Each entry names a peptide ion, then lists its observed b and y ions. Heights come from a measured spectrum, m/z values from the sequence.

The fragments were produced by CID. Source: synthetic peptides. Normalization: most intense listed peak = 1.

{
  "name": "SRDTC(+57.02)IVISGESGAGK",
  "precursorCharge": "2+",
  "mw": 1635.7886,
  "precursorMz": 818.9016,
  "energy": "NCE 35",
  "msms": [[244.1404,0.03,"b2"],[275.1714,0.05,"y3"],[332.1928,0.08,"y4"],[346.6641,0.01,"y8(2+)"],[359.1674,0.10,"b3"],[403.2061,0.02,"y9(2+)"],[419.2249,0.28,"y5"],[452.7404,0.02,"y10(2+)"],[460.2150,0.04,"b4"],[473.2448,0.04,"b8(2+)"],[509.2824,0.03,"y11(2+)"],[545.2715,0.06,"b10(2+)"],[548.2675,0.06,"y6"],[589.2977,0.04,"y12(2+)"],[605.2889,0.32,"y7"],[609.7928,0.02,"b11(2+)"],[620.2457,0.06,"b5"],[639.8215,0.08,"y13(2+)"],[653.3088,0.06,"b12(2+)"],[681.8195,0.04,"b13(2+)"],[692.3210,0.85,"y8"],[697.3350,0.06,"y14(2+)"],[717.3381,0.04,"b14(2+)"],[733.3298,0.31,"b6"],[745.8488,0.16,"b15(2+)"],[775.3856,0.13,"y15(2+)"],[805.4050,0.49,"y9"],[832.3982,0.49,"b7"],[904.4734,0.33,"y10"],[945.4822,1.00,"b8"],[1017.5575,0.10,"y11"],[1032.5143,0.33,"b9"],[1089.5358,0.12,"b10"],[1177.5881,0.05,"y12"],[1218.5784,0.48,"b11"],[1278.6359,0.12,"y13"],[1305.6104,0.17,"b12"],[1362.6318,0.10,"b13"],[1393.6627,0.09,"y14"],[1433.6689,0.33,"b14"],[1490.6904,0.14,"b15"]]
}

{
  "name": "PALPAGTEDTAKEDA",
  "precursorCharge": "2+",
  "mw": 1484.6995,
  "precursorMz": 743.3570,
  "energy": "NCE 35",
  "msms": [[282.1812,0.17,"b3"],[450.2711,0.04,"b5"],[462.2195,0.05,"y4"],[490.2144,0.01,"y9(2+)"],[507.2926,0.02,"b6"],[533.2566,0.05,"y5"],[554.2437,0.03,"y11(2+)"],[576.7984,0.01,"b12(2+)"],[602.7700,0.35,"y12(2+)"],[608.3402,0.06,"b7"],[634.3043,0.11,"y6"],[641.3197,0.19,"b13(2+)"],[659.3121,0.44,"y13(2+)"],[694.8306,0.08,"y14(2+)"],[698.8332,0.62,"b14(2+)"],[737.3828,0.02,"b8"],[749.3312,0.02,"y7"],[852.4098,0.07,"b9"],[878.3738,0.09,"y8"],[953.4575,0.02,"b10"],[979.4214,0.05,"y9"],[1024.4945,0.08,"b11"],[1036.4429,0.11,"y10"],[1107.4800,0.04,"y11"],[1152.5895,0.08,"b12"],[1204.5328,1.00,"y12"],[1281.6321,0.02,"b13"],[1317.6168,0.06,"y13"]]
}

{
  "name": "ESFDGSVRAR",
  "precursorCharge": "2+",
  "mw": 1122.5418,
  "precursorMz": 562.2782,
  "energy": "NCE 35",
  "msms": [[175.1190,0.02,"y1"],[246.1561,0.03,"y2"],[323.1932,1.00,"y6(2+)"],[380.7067,0.02,"y7(2+)"],[454.2408,0.02,"y8(2+)"],[479.1772,0.02,"b4"],[497.7569,0.23,"y9(2+)"],[645.3791,0.06,"y6"],[949.4374,0.02,"b9"]]
}

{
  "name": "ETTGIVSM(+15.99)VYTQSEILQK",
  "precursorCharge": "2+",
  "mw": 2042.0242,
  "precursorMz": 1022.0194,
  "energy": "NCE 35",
  "msms": [[388.2554,0.32,"y3"],[389.1667,0.06,"b4"],[501.3395,0.25,"y4"],[502.2508,0.11,"b5"],[555.2955,0.03,"y9(2+)"],[601.3192,0.10,"b6"],[604.8297,0.01,"y10(2+)"],[630.3821,0.11,"y5"],[678.3474,0.01,"y11(2+)"],[688.3512,0.08,"b7"],[717.4141,0.38,"y6"],[721.8634,0.02,"y12(2+)"],[771.3976,0.05,"y13(2+)"],[827.9396,0.03,"y14(2+)"],[835.3866,0.10,"b8"],[845.4727,0.22,"y7"],[856.4504,0.04,"y15(2+)"],[906.9742,0.13,"y16(2+)"],[934.4550,0.24,"b9"],[946.5204,0.68,"y8"],[957.4980,0.07,"y17(2+)"],[1097.5183,0.18,"b10"],[1109.5837,0.67,"y9"],[1198.5660,0.07,"b11"],[1208.6521,0.42,"y10"],[1326.6246,0.17,"b12"],[1355.6875,0.21,"y11"],[1413.6566,0.05,"b13"],[1442.7196,1.00,"y12"],[1541.7880,0.46,"y13"],[1542.6992,0.37,"b14"],[1654.8721,0.01,"y14"],[1655.7833,0.26,"b15"],[1711.8936,0.02,"y15"],[1768.8673,0.10,"b16"],[1896.9259,0.04,"b17"]]
}

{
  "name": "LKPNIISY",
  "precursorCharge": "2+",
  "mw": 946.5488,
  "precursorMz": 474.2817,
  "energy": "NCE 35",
  "msms": [[182.0812,0.17,"y1"],[242.1863,0.42,"b2"],[269.1132,0.41,"y2"],[340.2287,0.02,"b6(2+)"],[382.1973,0.09,"y3"],[383.7447,0.05,"b7(2+)"],[453.2820,0.02,"b4"],[495.2813,0.01,"y4"],[566.3661,0.12,"b5"],[679.4501,0.44,"b6"],[706.3770,1.00,"y6"],[766.4822,0.22,"b7"],[834.4720,0.01,"y7"]]
}